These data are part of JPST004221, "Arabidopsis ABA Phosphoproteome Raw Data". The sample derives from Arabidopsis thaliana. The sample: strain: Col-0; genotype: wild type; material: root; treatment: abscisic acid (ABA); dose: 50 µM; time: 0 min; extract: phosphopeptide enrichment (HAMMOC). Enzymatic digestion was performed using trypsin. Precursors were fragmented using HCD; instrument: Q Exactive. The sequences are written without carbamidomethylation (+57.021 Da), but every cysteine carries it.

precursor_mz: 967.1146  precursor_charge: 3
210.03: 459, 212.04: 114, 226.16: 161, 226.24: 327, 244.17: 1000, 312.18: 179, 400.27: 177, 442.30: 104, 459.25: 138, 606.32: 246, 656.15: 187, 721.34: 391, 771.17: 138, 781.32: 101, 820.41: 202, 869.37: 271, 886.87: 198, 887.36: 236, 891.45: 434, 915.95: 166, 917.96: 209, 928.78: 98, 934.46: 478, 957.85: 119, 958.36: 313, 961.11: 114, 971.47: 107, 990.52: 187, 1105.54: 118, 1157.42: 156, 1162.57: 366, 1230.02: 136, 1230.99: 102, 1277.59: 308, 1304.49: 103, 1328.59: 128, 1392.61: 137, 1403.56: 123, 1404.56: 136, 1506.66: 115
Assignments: y(2)-H2O at 226.16 | y(2) at 244.17 | y(4) at 442.30 | y(16)^2 at 915.95 | p-H3PO4^3 at 934.46 | p-H2O^3 at 961.11 | b(9)-H3PO4 at 971.47 | b(23)^2 at 1328.59
Likeliest peptide: AT[Phospho]ETLDEKTPEVNS[Phospho]PAKEEIDVVPK
How sure: doubtful
Close rivals: ATET[Phospho]LDEKTPEVNS[Phospho]PAKEEIDVVPK, doubtful; ATETLDEKT[Phospho]PEVNS[Phospho]PAKEEIDVVPK, doubtful
Localization is not certain.